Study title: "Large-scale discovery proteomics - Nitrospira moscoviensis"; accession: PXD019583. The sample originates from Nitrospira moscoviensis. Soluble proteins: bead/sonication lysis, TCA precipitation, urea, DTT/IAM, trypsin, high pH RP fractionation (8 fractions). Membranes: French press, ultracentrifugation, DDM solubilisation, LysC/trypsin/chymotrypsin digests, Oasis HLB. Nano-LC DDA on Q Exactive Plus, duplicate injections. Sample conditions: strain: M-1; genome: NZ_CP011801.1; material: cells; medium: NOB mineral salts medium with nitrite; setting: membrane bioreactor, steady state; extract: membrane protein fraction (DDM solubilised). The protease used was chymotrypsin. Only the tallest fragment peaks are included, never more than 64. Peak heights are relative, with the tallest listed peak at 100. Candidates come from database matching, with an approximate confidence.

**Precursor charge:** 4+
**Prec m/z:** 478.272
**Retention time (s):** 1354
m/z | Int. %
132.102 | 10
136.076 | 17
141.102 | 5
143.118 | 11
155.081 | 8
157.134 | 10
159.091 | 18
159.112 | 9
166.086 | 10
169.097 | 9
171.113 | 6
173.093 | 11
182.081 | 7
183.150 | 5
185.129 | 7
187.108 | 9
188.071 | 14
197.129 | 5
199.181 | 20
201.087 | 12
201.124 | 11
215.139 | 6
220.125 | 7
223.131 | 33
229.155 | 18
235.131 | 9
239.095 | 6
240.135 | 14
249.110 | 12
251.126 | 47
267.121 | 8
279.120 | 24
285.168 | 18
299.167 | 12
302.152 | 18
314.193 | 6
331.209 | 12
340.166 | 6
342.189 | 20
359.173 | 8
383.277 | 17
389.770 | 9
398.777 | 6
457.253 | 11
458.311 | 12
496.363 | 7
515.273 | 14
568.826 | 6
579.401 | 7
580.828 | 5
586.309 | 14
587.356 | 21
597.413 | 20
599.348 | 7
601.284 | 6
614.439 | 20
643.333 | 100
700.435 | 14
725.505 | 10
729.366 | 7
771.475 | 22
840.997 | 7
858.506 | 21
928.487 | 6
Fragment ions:
| m/z | ion |
|---|---|
| 302.15 | y2 +PW |
| 359.17 | y3 +G |
| 515.27 | y4 +R |
| 586.31 | y5 +A |
| 643.33 | y6 +G |
| 383.28 | b3 +LIR |
| 496.36 | b4 +I |
| 597.41 | b5 +T |
| 725.51 | b6 +K |
| 398.78 | b7++ +A |
| 579.40 | b5-H2O |
| 389.77 | b7-H2O++ |
| 568.83 | b11-H2O++ |
| 199.18 | a2 |
| 285.17 | internal GAR |
| 342.19 | internal GARG |
| 159.09 | imm W |
ID: LIRITKAEDGGIGARGPW - very high
Molecular formula: C85H140N26O24; Calculated monoisotopic mass: 1909.0534 Da; Explained intensity: 36%; Neutral mass: 1909.059 Da